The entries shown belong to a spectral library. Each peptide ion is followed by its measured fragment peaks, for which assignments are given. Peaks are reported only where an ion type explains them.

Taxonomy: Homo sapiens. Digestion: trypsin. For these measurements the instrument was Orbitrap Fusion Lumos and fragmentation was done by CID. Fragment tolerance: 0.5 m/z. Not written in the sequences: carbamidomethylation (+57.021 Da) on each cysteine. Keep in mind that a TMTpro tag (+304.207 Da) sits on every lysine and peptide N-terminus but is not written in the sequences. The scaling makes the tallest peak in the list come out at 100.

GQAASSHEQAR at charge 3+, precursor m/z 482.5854
815.2 | 7 y7 iso1
814.2 | 20 y7
727.3 | 13 y6
640.2 | 18 y5
632.2 | 19 b4
561.2 | 34 b3
536.8 | 21 b8++
504.1 | 6 y4 iso1
503.2 | 28 y4
490.1 | 17 b2
476.6 | 100 prec-H2O+++
462.3 | 22 a2
407.7 | 27 y7++
374.2 | 10 y3
364.1 | 13 y6++
320.7 | 25 y5++
Probability: 99%

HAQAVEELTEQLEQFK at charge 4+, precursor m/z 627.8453
956.3 | 27 b14++
891.8 | 12 b13++
856.4 | 3 y4 iso1
855.3 | 6 y4
827.7 | 51 b12++
771.1 | 78 b11++
727.3 | 6 y3 iso1
726.3 | 22 y3
707.0 | 20 b10++
642.5 | 16 b9++
599.2 | 14 y2 iso1
598.3 | 55 y2
591.9 | 20 b8++
452.2 | 14 y1 iso1
451.2 | 100 y1
406.3 | 4 b5++
363.8 | 8 y3++
Probability: 99%

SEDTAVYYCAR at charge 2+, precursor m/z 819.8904
1465.5 | 7 b10 iso1
1464.5 | 8 b10
1393.6 | 6 b9
1247.5 | 15 y10
1234.4 | 4 b8 iso1
1233.5 | 10 b8
1118.4 | 13 y9
1070.4 | 22 b7
1004.5 | 16 y8 iso1
1003.3 | 100 y8
907.4 | 38 b6
902.4 | 9 y7
831.2 | 10 y6
810.8 | 39 prec-H2O++
808.2 | 17 b5
790.3 | 4 b5-H2O
737.2 | 7 b4
732.2 | 18 y5
715.2 | 5 y5-NH3
637.2 | 8 b3 iso1
636.2 | 86 b3
569.1 | 9 y4
552.1 | 4 y4-NH3
521.1 | 13 b2
392.2 | 6 b1
Probability: 99%

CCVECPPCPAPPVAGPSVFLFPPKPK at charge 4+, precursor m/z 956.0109
1536.6 | 9 b10 iso1
1535.6 | 16 b10
1368.4 | 3 b8 iso1
1367.5 | 7 b8
1356.6 | 4 y20++
1227.6 | 11 y18++
1174.6 | 3 y5
1143.9 | 49 y16++
1095.2 | 4 y15++
1014.3 | 8 b5 iso1
1013.3 | 23 b5
997.1 | 4 y13++
990.4 | 9 y22+++
937.1 | 43 y21+++
933.0 | 3 y11++
854.2 | 3 b4 iso1
853.2 | 7 b4
819.1 | 22 y18+++
791.5 | 3 y8++
768.4 | 3 b10++
762.9 | 100 y16+++
587.8 | 10 y5++
Probability: 99%

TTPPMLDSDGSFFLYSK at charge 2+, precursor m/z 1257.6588
1990.9 | 8 y15-NH3
1813.8 | 18 y13 or b14
1701.9 | 23 b13 iso1
1700.8 | 19 b13
1682.8 | 12 y12
1570.6 | 24 y11 iso1
1569.7 | 22 y11
1553.6 | 12 b12
1455.7 | 79 y10 iso1
1454.7 | 74 y10
1407.4 | 9 b11 iso1
1406.5 | 12 b11
1367.6 | 10 y9
1195.5 | 9 y7
1109.6 | 10 y6 iso1
1108.5 | 13 y6
1061.5 | 44 b7 iso1
1060.5 | 65 b7
1055.5 | 17 y16++
1004.9 | 100 y15++
961.5 | 23 y5
945.4 | 14 b6
833.1 | 8 b5 iso1
832.3 | 14 b5
815.5 | 10 y4 iso1
814.5 | 28 y4
701.3 | 66 y3 or b4
538.3 | 43 y2
508.4 | 15 b2 iso1
507.3 | 47 b2
489.2 | 12 b2-H2O
451.2 | 21 y1
406.3 | 12 b1
Probability: 99%

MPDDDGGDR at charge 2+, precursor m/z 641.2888
1107.4 | 31 b8
878.3 | 89 b5
846.2 | 41 y8
763.2 | 51 b4
648.3 | 26 b3
634.2 | 37 y6
632.1 | 52 prec-H2O++
519.2 | 64 y5
436.1 | 66 b1
408.2 | 11 a1
404.1 | 100 y4
387.2 | 6 y4-NH3
Probability: 98%